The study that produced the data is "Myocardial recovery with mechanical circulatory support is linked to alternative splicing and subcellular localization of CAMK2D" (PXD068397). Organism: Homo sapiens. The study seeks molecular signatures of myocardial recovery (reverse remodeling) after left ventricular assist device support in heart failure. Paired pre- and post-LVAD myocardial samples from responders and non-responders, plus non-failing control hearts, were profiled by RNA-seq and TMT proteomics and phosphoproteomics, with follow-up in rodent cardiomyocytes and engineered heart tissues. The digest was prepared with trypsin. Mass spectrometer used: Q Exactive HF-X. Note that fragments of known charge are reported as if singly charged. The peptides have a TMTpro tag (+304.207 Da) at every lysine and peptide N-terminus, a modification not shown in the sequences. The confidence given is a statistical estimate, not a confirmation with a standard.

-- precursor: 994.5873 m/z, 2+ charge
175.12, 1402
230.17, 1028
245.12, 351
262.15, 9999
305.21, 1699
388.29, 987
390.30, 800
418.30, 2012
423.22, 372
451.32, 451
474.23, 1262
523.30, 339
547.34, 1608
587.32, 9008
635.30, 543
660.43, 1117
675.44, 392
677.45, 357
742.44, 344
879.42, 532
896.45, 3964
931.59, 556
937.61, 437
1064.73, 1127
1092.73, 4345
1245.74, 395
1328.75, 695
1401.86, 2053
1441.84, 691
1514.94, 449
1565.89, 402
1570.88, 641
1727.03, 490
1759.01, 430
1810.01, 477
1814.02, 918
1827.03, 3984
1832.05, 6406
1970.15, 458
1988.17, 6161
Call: LELKPPDIPDSR
Est. probability: 99%
Modifications: only the fixed ones
Precursor error: +0.1 ppm
Taxon: Homo sapiens
Measured neutral mass: 1987.160 Da
Order not shown by the fragments: P5-D7, P9-D10
Peaks accounted for:
175.12, 1402 y1
230.17, 1028 unknown
245.12, 351 y2-NH3
262.15, 9999 y2
305.21, 1699 cleaved tag
388.29, 987 unknown
390.30, 800 a1
418.30, 2012 b1
423.22, 372 internal PPDI
451.32, 451 unknown
474.23, 1262 y4
523.30, 339 unknown
547.34, 1608 b2
587.32, 9008 y5
635.30, 543 internal PPDIPD
660.43, 1117 b3
675.44, 392 internal ELK
677.45, 357 unknown
742.44, 344 internal KPPD
879.42, 532 y8-NH3
896.45, 3964 y8
931.59, 556 unknown
937.61, 437 unknown
1064.73, 1127 a4
1092.73, 4345 b4
1245.74, 395 unknown
1328.75, 695 y9
1401.86, 2053 b7
1441.84, 691 y10
1514.94, 449 b8
1565.89, 402 unknown
1570.88, 641 y11
1727.03, 490 b10
1759.01, 430 unknown
1810.01, 477 unknown
1814.02, 918 unknown
1827.03, 3984 unknown
1832.05, 6406 unknown
1970.15, 458 unknown
1988.17, 6161 p